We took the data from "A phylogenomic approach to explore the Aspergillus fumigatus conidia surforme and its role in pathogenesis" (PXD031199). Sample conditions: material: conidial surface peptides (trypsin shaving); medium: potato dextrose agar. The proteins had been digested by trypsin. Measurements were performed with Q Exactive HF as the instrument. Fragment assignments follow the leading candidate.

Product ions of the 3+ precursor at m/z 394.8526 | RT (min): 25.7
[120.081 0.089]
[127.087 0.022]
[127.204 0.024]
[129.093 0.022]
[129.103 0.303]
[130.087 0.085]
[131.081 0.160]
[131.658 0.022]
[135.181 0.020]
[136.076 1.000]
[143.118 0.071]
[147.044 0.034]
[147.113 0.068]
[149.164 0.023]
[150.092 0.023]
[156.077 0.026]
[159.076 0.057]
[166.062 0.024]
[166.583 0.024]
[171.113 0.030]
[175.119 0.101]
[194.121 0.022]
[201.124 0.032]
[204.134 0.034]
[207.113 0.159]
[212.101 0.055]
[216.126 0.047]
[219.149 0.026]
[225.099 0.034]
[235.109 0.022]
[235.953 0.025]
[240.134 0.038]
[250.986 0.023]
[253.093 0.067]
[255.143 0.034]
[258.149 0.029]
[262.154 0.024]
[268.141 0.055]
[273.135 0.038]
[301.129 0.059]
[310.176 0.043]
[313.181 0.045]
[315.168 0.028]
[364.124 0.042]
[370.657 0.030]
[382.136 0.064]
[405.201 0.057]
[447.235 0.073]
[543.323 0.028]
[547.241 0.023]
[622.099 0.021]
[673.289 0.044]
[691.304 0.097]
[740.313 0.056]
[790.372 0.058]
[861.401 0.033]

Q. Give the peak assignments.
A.
147.113: y1 +K
310.176: y2 +Y
447.235: y3 +H
691.304: y5 +ED
790.372: y6 +V
861.401: y7 +A
235.109: b2 +YA
129.103: y1-H2O
130.087: y1-NH3
673.289: y5-H2O
207.113: a2
131.081: internal AS-CO
143.118: internal AV-CO
159.076: internal AS
171.113: internal AV
225.099: internal DH-CO
253.093: internal DH
273.135: internal HY-CO
301.129: internal HY
364.124: internal EDH-H2O
382.136: internal EDH
136.076: immonium Y

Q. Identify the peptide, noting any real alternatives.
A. {"YASAVEDHYK": "near certain"}

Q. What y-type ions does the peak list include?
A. y1, y2, y3, y5, y6 and y7.

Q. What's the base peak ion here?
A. m/z 136.076 is immonium Y: the immonium ion of tyrosine.

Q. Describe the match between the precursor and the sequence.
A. From the calculated m/z, 394.8524, an error of +0.6 ppm follows.

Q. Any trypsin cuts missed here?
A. None present.